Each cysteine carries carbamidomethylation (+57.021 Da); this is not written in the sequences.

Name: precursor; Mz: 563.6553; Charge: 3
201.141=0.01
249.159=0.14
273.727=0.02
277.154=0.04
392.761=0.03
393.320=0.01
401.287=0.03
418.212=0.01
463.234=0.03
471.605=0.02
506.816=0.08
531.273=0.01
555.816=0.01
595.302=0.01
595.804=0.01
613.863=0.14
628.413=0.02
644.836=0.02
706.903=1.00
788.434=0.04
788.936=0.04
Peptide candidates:
1. LYWVDVERQVLLR, near certain, 99%
Molecular formula: C79H125N21O20 | Monoisotopic mass: 1687.9410 Da | Precursor error: +1.8 ppm | Matched intensity: 97% | Bond coverage: 8 of 12 | From protein: Pro-epidermal growth factor (Egf, P01132) | Residues: 95-107 | Organism: Mus musculus | Neutral mass: 1687.944 Da
Peak annotations: a(2) = 249.159, b(2) = 277.154, y(6)²⁺ = 392.761, y(3) = 401.287, b(3) = 463.234, y(11)³⁺ = 471.605, y(8)²⁺ = 506.816, b(8)²⁺ = 531.273, y(9)-NH3²⁺ = 555.816, b(9)²⁺ = 595.302, b(9)²⁺+i = 595.804, y(10)²⁺ = 613.863, y(5) = 628.413, b(10)²⁺ = 644.836, y(11)²⁺ = 706.903, y(12)²⁺ = 788.434, y(12)²⁺+i = 788.936

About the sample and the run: The sample is from Mus musculus. Conditions of this sample: genotype: humanized sickle cell disease (Townes); material: urinary exosomes. Peptides were generated by digestion with trypsin. The peptide ions were fragmented by CID; the mass spectrometer was LTQ Orbitrap.